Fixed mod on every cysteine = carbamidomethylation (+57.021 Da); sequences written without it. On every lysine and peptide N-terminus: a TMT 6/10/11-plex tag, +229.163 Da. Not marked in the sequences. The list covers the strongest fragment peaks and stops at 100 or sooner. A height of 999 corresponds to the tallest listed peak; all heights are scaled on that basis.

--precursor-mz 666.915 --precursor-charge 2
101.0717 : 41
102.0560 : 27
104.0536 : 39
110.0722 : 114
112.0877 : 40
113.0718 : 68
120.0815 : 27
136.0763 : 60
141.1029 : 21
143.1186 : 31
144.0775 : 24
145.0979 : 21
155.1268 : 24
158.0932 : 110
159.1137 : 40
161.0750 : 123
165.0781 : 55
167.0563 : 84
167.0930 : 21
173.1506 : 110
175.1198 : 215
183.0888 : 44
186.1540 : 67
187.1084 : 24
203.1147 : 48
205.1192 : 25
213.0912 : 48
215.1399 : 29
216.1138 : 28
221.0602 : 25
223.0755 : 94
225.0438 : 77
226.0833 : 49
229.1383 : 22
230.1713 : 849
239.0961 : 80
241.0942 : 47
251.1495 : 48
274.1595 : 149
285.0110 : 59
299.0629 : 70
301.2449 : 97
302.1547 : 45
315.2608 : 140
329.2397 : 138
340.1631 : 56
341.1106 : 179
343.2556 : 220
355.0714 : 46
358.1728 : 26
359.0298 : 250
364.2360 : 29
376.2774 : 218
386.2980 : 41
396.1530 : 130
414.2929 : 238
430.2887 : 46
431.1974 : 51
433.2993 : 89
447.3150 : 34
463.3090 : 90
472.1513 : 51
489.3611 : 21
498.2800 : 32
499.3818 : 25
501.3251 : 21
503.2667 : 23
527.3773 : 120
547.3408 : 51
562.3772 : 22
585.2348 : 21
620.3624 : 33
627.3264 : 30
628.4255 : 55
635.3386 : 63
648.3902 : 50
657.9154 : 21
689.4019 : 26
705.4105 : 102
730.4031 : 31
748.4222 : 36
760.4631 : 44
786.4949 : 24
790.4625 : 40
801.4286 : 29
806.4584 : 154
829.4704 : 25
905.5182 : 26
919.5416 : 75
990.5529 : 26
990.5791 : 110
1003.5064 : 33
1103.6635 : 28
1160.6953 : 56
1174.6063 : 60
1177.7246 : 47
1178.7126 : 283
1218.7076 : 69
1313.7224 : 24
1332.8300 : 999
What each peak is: 376.28 y1+ | 433.30 y2+ | 547.34 y3+ | 648.39 y4+ | 705.41 y5+ | 806.46 y6+ | 919.54 y7+ | 990.58 y8+ | 343.26 b1+ | 414.29 b2+ | 527.38 b3+ | 628.43 b4+ | 786.49 b6+ | 315.26 a1+ | 386.30 a2+ | 499.38 a3+ | 657.92 precursor-H2O++ | 1332.83 precursor+ | 230.17 cleaved tag
First choice: LAITGTNGK
How sure: firm
Chemical formula: C53[13C]8H107N13[15N]2O17 | Bond coverage: 8 of 8 | Species: Cupriavidus necator | Neutral mass: 1331.815 Da | Specificity: one end was not made by the enzyme | Residues whose order the peaks leave open: none

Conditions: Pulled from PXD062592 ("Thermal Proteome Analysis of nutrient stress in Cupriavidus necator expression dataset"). Biological source: Cupriavidus necator H16. Sample conditions: strain: H16; material: cells. Proteolysis was carried out with trypsin. Which instrument? Q Exactive. The software merged each recognised isotope cluster into one peak at charge 1.